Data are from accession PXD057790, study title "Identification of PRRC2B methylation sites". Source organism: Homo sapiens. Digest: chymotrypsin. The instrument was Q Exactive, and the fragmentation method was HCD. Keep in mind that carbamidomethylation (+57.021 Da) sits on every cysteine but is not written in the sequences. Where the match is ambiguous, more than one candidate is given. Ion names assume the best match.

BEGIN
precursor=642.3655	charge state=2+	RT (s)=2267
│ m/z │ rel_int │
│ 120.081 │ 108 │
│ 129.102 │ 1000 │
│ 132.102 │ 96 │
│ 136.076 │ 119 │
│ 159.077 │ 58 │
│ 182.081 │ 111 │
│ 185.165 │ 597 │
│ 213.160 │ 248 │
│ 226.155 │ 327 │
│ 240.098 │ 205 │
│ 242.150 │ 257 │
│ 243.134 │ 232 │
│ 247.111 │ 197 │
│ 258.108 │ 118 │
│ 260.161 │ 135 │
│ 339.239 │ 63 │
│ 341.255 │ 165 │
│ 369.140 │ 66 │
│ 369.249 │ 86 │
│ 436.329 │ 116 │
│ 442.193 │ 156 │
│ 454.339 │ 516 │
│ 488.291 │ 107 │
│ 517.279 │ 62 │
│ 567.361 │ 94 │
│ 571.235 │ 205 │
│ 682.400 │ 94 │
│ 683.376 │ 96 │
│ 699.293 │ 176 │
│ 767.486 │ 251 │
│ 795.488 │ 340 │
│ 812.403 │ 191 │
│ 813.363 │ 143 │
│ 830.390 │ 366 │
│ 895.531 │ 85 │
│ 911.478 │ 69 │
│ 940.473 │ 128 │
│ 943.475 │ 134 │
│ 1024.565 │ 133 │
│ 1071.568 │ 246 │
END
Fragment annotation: 132.102 y1, 260.161 y2, 830.390 y7, 943.475 y8, 1071.568 y9, 213.160 b2, 341.255 b3, 454.339 b4, 895.531 b8, 1024.565 b9, 242.150 y2-H2O, 243.134 y2-NH3, 813.363 y7-NH3, 436.329 b4-H2O, 185.165 a2, 240.098 EQ-H2O internal, 258.108 EQ internal, 339.239 KIP internal, 442.193 PSEQ internal, 571.235 PSEQE internal, 699.293 PSEQEQ internal
Peptide: LVKIPSEQEQL [99%]
Theoretical neutral mass: 1282.7133 Da
Precursor mass error: +2.5 ppm
Share of listed intensity explained: 56%
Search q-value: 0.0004
Taxon: Homo sapiens